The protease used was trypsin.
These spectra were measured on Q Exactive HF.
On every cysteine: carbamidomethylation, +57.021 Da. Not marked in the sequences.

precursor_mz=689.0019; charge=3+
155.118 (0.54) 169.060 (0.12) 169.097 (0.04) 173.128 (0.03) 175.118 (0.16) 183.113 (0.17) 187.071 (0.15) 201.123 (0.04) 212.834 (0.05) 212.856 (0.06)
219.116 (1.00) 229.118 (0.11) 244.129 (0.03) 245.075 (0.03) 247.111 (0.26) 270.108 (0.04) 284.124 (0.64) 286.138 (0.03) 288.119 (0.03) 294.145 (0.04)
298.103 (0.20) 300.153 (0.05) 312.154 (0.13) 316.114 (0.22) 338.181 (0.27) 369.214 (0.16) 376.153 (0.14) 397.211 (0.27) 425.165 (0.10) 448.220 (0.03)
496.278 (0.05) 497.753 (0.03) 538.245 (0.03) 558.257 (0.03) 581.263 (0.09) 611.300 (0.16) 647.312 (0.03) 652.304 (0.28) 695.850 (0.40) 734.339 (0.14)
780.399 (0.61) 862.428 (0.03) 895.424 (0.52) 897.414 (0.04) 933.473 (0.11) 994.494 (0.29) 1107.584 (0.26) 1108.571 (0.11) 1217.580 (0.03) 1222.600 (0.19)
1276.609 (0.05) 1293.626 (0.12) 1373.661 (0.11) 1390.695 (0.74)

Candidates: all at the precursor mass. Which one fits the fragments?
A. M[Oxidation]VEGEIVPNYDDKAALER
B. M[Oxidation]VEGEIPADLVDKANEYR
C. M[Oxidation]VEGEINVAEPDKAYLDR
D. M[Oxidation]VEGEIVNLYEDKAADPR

M[Oxidation]VEGEIPADLVDKANEYR, choice B. Matched b and y ion counts: 5 for A, 16 for B, 5 for C and 7 for D.

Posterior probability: 99%
Peak labels: y(1) 175.118, y(2) 338.181, y(4) 581.263, y(5) 652.304, y(6) 780.399, y(7) 895.424, y(7)++ 448.220, y(8) 994.494, y(8)++ 497.753, y(9) 1107.584, y(10) 1222.600, y(11) 1293.626, y(12) 1390.695, y(12)++ 695.850, b(2) 247.111, b(3) 376.153, y(11)-NH3 1276.609, y(12)-NH3 1373.661, b(2)-CH4SO 183.113, b(3)-CH4SO 312.154, b(6)-CH4SO 611.300, a(2) 219.116, EG-H2O internal 169.060, PA internal 169.097, EG internal 187.071, VE-CO internal 201.123, VE internal 229.118, DK internal 244.129, PAD internal 284.124, VEG internal 286.138, EGE-H2O internal 298.103, GEI internal 300.153, EGE internal 316.114, PADLV internal 496.278